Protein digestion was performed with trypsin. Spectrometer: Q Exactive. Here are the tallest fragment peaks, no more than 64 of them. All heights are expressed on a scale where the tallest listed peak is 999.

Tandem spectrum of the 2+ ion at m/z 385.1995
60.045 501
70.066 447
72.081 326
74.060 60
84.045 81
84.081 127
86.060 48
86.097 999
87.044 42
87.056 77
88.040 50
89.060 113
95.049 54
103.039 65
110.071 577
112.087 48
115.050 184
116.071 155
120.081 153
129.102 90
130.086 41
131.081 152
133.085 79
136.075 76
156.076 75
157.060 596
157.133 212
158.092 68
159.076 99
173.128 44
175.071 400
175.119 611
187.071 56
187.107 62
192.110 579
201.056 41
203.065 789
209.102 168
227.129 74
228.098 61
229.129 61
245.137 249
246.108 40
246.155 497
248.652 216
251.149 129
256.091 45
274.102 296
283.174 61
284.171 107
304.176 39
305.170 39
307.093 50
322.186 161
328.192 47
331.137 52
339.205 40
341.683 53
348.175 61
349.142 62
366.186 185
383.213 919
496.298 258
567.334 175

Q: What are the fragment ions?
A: 175.119 y1; 246.155 y2; 383.213 y3; 496.298 y4; 248.652 y4²⁺; 567.334 y5; 284.171 y5²⁺; 341.683 y6²⁺; 203.065 b2; 274.102 b3; 158.092 y1-NH3; 229.129 y2-NH3; 366.186 y3-NH3; 256.091 b3-H2O; 60.045 a1; 175.071 a2; 246.108 a3; 159.076 internal DA-CO; 187.071 internal DA; 209.102 internal HA; 251.149 internal LH; 322.186 internal ALH; 86.097 immonium L/I; 88.040 immonium D; 110.071 immonium H; 112.087 immonium R-NH3

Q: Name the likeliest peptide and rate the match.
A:
1. SDALHAR	confident